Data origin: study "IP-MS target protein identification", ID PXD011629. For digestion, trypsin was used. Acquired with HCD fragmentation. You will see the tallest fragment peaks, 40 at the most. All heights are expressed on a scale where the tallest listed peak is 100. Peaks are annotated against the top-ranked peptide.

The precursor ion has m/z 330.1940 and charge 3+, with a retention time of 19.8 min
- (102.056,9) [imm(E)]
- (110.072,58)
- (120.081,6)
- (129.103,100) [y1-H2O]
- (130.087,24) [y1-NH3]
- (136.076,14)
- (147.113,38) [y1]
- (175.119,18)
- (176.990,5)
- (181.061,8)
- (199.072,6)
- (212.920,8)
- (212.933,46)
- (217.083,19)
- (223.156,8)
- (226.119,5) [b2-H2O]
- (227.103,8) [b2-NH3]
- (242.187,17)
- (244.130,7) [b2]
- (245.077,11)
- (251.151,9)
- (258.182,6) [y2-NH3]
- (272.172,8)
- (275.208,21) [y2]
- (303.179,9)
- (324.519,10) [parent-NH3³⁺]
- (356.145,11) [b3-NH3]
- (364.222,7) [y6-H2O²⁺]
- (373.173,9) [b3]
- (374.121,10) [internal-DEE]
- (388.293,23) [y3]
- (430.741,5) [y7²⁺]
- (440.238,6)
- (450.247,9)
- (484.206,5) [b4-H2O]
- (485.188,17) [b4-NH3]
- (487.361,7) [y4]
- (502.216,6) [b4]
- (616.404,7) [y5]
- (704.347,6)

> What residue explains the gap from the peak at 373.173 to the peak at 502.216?
Spacing 129.043 -> glutamate (E), residue mass 129.043.

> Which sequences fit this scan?
KDEEVLKK (prob. 99%)

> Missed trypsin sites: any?
Missed cleavages: 2; C-terminal to K1 and K7.

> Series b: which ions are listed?
b2, b3 and b4.